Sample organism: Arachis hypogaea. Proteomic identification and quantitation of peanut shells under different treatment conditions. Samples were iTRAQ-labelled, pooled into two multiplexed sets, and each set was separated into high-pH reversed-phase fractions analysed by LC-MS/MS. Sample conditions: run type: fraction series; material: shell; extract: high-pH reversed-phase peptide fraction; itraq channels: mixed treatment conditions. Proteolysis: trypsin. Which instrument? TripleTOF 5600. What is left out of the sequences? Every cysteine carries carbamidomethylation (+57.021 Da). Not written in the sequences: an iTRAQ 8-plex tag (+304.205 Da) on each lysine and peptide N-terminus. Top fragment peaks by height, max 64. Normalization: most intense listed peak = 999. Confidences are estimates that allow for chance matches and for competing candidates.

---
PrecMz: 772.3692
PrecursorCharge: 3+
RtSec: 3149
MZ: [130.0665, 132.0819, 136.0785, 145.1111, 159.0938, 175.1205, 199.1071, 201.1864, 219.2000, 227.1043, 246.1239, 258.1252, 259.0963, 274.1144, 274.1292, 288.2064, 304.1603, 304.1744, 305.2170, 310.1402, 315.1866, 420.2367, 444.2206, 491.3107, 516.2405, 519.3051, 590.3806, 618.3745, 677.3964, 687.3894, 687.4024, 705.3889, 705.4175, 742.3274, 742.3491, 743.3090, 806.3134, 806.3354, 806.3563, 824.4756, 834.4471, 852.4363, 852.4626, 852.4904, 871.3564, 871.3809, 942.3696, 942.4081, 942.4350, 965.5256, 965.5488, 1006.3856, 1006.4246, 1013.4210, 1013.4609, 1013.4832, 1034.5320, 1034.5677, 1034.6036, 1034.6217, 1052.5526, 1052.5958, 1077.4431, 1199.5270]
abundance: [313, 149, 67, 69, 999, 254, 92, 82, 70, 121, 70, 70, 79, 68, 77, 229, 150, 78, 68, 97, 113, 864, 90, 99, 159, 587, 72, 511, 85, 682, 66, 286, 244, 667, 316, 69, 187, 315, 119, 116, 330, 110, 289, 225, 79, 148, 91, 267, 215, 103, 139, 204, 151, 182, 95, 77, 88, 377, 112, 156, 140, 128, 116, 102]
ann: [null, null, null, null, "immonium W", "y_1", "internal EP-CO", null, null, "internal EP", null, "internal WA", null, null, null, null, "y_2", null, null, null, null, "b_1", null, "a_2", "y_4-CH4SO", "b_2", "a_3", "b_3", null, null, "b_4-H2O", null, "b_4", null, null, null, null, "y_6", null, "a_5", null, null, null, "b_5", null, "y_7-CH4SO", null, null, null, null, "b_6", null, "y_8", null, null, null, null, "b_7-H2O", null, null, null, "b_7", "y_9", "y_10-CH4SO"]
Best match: DVVSFLSWAAEPEM(+15.99)EER
Chance of being right: 99%
PTMs: oxidation on M14
Elemental formula: C95[13C]7H155N24[15N]O34S
Mass error: -10.2 ppm
Matched intensity: 48%
Bonds covered: 12 of 16
Neutral mass: 2314.086 Da